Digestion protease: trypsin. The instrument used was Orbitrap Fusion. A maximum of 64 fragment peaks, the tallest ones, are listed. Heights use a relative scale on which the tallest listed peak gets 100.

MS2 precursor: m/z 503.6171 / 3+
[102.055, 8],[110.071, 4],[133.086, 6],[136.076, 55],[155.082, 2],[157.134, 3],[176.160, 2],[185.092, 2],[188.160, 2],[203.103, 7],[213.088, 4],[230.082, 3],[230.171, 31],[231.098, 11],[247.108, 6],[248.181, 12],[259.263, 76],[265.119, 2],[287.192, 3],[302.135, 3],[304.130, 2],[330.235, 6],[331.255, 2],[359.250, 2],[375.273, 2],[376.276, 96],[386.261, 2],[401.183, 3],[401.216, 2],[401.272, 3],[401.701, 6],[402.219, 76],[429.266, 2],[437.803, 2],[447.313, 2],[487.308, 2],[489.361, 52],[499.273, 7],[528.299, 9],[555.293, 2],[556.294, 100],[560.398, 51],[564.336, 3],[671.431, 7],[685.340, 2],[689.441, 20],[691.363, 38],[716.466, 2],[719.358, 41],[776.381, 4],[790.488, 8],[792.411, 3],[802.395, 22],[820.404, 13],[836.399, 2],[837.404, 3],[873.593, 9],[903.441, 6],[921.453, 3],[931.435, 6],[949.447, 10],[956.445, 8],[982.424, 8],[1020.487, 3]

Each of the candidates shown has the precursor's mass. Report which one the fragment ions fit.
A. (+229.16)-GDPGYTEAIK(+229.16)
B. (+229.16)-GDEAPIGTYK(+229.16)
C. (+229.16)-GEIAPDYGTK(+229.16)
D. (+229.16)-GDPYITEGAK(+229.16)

A
Counting the matched b and y ions gives 13 for A, 3 for B, 2 for C and 5 for D.

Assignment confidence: 99%
Interpreted peaks: y1 (376.276), y2 (489.361), y3 (560.398), y4 (689.441), y5 (790.488), b1 (287.192), b2 (402.219), b3 (499.273), b4 (556.294), b5 (719.358), b6 (820.404), b7 (949.447), b8 (1020.487), y1-NH3 (359.250), y4-H2O (671.431), b6-H2O (802.395), b7-H2O (931.435), a4 (528.299), a5 (691.363), a6 (792.411), a7 (921.453), internal-PG (155.082), internal-DP-CO (185.092), internal-TE-CO (203.103), internal-DP (213.088), internal-TE (231.098), internal-YT-H2O (247.108), internal-YT (265.119), internal-TEA (302.135), immonium E (102.055), immonium Y (136.076), cleaved tag (230.171)